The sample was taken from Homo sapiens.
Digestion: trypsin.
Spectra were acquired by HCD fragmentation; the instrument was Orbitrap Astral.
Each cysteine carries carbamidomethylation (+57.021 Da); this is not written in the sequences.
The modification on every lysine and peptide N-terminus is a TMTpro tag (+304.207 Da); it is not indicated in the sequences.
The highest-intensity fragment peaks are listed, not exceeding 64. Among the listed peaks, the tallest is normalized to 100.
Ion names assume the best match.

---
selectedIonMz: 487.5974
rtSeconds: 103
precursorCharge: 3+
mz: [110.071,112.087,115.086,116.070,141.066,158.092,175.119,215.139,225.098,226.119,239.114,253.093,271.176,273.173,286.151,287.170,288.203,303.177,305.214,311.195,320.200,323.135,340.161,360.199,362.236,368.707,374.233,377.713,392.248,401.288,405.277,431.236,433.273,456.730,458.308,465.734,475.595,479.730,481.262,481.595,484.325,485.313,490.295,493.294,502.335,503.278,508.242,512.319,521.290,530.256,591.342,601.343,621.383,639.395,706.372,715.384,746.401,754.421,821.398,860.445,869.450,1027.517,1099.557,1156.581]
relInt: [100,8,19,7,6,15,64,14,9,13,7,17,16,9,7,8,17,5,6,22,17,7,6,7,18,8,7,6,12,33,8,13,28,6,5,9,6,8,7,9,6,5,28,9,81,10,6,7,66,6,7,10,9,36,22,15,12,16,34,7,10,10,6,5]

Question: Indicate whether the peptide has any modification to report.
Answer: Nope.

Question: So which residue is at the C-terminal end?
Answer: The residue is arginine (R).

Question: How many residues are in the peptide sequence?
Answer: Number of residues: 12.

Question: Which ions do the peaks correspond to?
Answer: imm(R-NH3) = 112.087, y1-NH3 = 158.092, y1 = 175.119, y3-NH3 = 286.151, y3 = 303.177, tag ion = 305.214, int(PQN) = 340.161, b1 = 392.248, y5 = 431.236, precursor-H2O(3+) = 481.595, a2 = 493.294, b2-H2O = 503.278, b2 = 521.290, y7 = 601.343, y8 = 715.384, b4 = 746.401, b5 = 860.445

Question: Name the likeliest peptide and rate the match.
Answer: SEPQNLGGAAGR
Estimated probability: 95%
Could also be: -
Probably mixed in: GAGTDDHTLIR (3+, m/z 487.27): y2 = 288.203, y3 = 401.288, b2 = 433.273, b3 = 490.295, y4 = 502.335, b4 = 591.342, y5 = 639.395, b5 = 706.372, y6 = 754.421, b6 = 821.398, y7 = 869.450, y9 = 1027.517